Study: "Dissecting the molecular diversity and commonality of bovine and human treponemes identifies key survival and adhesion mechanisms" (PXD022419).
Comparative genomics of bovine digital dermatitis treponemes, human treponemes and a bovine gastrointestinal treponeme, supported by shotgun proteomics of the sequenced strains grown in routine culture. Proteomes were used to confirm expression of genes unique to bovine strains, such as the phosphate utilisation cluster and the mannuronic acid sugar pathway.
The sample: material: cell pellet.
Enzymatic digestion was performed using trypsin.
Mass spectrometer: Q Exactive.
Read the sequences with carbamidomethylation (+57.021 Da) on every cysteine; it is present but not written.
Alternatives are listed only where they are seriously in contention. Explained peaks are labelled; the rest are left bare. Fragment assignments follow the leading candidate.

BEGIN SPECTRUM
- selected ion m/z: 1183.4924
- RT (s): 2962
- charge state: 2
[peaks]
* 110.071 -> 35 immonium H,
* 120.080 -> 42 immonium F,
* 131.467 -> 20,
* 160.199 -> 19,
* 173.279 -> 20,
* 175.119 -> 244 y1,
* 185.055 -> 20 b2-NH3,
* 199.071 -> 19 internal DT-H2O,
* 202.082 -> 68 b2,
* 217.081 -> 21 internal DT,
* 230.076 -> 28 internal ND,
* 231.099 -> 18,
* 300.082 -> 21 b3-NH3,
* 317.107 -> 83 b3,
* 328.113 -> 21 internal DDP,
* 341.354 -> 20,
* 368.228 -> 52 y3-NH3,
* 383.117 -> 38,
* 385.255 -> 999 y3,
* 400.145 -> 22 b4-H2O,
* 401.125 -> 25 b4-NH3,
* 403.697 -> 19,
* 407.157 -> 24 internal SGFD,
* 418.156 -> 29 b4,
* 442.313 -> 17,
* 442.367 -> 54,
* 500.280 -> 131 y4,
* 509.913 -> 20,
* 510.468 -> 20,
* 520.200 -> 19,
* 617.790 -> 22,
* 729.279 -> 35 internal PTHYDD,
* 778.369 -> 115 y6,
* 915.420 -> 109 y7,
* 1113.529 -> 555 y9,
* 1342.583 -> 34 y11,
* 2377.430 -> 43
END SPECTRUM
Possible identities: {"SNDTESGFDANDPTHYDDPLR": "99%"}
Molecular formula: C98H140N28O41
Calculated mass: 2364.9731 Da
Bond coverage: 10 of 20
Protein match: Lipoprotein (HMPREF9195_01444, A0AA87NQL0)
Protein positions: 478-498